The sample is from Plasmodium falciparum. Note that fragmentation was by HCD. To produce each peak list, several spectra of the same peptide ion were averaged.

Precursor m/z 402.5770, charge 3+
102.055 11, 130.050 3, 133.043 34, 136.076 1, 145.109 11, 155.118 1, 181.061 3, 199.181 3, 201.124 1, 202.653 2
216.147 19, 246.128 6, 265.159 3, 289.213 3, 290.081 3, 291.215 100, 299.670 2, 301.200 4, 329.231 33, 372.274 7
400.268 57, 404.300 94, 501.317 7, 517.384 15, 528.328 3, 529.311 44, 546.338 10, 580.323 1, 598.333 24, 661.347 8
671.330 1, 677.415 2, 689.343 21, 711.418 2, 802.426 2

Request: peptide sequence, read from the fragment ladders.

A precursor at m/z 402.5770 with charge 3+ means a neutral mass of 1204.709 Da.

y ladder, read from the C-terminal end, beginning with water plus a proton (19.018):
y1 291.215: +272.197 = K(+144.10)
y2 404.300: +113.085 = L/I
y3 517.384: +113.084 = L/I
y(n) 677.415: +160.031 = a mass that would fit C + G
Taking the last y ion from MH+ leaves 528.30 = a gap (residues unknown)

b series, N-terminal residue first, counted from a proton (1.007):
b1 216.147: +215.140 = A with the terminal +144.10
b2 329.231: +113.084 = L/I
b3 400.268: +71.037 = A
b4 529.311: +129.043 = E
b(n) 689.343: +160.032 = a mass that would fit C + G
b(n) 802.426: +113.083 = L/I
Mass difference, last b ion to MH+ minus H2O: 385.28 = a mass that would fit K(+144.10) + L/I

These singly charged ions give only part of the sequence: [iTRAQ4plex]-ALAE{160.032}LLK[iTRAQ4plex]. Read L as L or I.

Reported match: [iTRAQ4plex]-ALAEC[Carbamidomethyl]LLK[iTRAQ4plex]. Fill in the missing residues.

Gap 160.032 -> C[Carbamidomethyl] (160.031)
Its calculated mass is 1204.709 Da, and the precursor gives 1204.709.

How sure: confident, 99%
Peak annotations: {"291.215": "y(1)", "404.300": "y(2)", "202.653": "y(2)^2", "517.384": "y(3)", "677.415": "y(4)", "216.147": "b(1)", "329.231": "b(2)", "400.268": "b(3)", "529.311": "b(4)", "689.343": "b(5)", "802.426": "b(6)", "671.330": "b(5)-H2O", "372.274": "a(3)", "501.317": "a(4)", "661.347": "a(5)", "290.081": "int. EC[Carbamidomethyl]", "102.055": "immonium E", "133.043": "immonium C(cam)", "145.109": "tag ion"}